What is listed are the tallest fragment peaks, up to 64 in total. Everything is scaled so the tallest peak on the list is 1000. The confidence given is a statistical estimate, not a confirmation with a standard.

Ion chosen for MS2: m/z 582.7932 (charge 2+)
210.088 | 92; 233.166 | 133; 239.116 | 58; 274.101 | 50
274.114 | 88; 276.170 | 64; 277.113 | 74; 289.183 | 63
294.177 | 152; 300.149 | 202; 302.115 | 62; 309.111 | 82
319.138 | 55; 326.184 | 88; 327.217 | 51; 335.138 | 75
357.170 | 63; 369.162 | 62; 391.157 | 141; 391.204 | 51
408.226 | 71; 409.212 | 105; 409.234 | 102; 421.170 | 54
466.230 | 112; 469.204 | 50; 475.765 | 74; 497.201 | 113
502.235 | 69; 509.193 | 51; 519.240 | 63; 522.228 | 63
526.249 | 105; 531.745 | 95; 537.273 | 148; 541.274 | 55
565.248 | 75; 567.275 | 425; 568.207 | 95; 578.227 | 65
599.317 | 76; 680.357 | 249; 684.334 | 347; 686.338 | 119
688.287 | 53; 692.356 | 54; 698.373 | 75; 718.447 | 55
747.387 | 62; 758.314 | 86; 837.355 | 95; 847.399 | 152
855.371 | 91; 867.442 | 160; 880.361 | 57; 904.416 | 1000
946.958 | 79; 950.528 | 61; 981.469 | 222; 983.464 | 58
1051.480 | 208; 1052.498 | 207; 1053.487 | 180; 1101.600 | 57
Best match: LFGYFENFK, probability 0.99
Error: +5.7 ppm | Intensity explained: 34% | Cleavages seen: 7 of 8 | Protein: Uncharacterized protein (SAMN05444388_11124, A0A1M5T826) | Position in protein: 198-206 | Order taken from the database: F8-K9
Fragment assignments: 233.166 is a2, 276.170 is y2-H2O, 294.177 is y2, 391.204 is y3-NH3, 408.226 is y3, 497.201 is int GYFE, 526.249 is y8^2, 537.273 is y4, 684.334 is y5, 847.399 is y6, 904.416 is y7, 1051.480 is y8
Further peaks fit a co-eluting peptide: LADWLTGDFK/2 at m/z 583.30, with 466.230 is y4, 567.275 is y5, 599.317 is b5, 680.357 is y6, 981.469 is y8, 1052.498 is y9

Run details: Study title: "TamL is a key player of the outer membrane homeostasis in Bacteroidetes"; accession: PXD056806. Organism: Flavobacterium johnsoniae. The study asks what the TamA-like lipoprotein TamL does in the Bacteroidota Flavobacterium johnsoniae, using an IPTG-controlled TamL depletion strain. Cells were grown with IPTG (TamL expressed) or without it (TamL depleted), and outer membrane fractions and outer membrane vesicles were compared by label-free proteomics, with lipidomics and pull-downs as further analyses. Outer membrane or OMV proteins digested by FASP with trypsin; nanoLC (C18 Aurora 25 cm, 60 min gradient) on timsTOF Pro with DDA-PASEF. The peptides result from digestion with trypsin. The data come from timsTOF Pro.